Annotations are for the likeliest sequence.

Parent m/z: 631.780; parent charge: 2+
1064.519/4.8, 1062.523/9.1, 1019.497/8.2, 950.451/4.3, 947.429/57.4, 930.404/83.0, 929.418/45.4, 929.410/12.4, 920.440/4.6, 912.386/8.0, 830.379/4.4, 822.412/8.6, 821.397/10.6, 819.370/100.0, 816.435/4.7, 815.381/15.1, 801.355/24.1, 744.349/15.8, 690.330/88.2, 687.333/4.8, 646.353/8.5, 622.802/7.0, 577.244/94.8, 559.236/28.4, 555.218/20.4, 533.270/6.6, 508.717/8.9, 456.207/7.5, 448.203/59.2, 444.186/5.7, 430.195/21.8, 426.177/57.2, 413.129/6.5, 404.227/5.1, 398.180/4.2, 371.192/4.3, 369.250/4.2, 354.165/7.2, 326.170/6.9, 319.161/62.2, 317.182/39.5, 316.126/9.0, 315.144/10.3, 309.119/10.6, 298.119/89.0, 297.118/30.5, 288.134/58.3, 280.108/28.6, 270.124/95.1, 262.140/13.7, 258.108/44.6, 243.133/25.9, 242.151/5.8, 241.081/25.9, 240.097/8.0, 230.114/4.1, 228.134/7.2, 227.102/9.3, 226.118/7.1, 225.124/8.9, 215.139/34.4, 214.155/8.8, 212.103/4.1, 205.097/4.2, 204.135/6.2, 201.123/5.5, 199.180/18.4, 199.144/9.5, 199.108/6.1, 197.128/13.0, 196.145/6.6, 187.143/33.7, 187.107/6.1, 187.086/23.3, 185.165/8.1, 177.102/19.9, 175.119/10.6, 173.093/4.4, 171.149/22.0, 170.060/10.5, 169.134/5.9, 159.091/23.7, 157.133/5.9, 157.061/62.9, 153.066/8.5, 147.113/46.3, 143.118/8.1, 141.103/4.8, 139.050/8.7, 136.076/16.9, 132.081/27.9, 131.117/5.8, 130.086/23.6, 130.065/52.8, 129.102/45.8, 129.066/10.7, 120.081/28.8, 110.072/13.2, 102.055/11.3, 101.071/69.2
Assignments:
147.113  y(1)
262.140  y(2)
319.161  y(3)
448.203  y(4)
577.244  y(5)
690.330  y(6)
819.370  y(7)
947.429  y(8)
316.126  b(2)
444.186  b(3)
129.102  y(1)-H2O
130.086  y(1)-NH3
430.195  y(4)-H2O
559.236  y(5)-H2O
801.355  y(7)-H2O
929.418  y(8)-H2O
930.404  y(8)-NH3
298.119  b(2)-H2O
426.177  b(3)-H2O
555.218  b(4)-H2O
102.055  a(1)
288.134  a(2)
215.139  int EI-CO
225.124  int EI-H2O
230.114  int QE-CO
240.097  int QE-H2O
243.133  int EI
258.108  int QE
315.144  int WQ
371.192  int QEI
101.071  Q immonium
159.091  W immonium
Possible identities:
#1 EWQEIEEGDK: 0.99
Modified residues: none | Chemical formula: C54H79N13O22 | Bond coverage: 8 of 9 | Taxon: Danio rerio

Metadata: This sample is of Danio rerio origin. Sample details: material: larval heads. Proteolysis was carried out with trypsin. Instrument of acquisition: Q Exactive. The software merged each recognised isotope cluster into one peak at charge 1.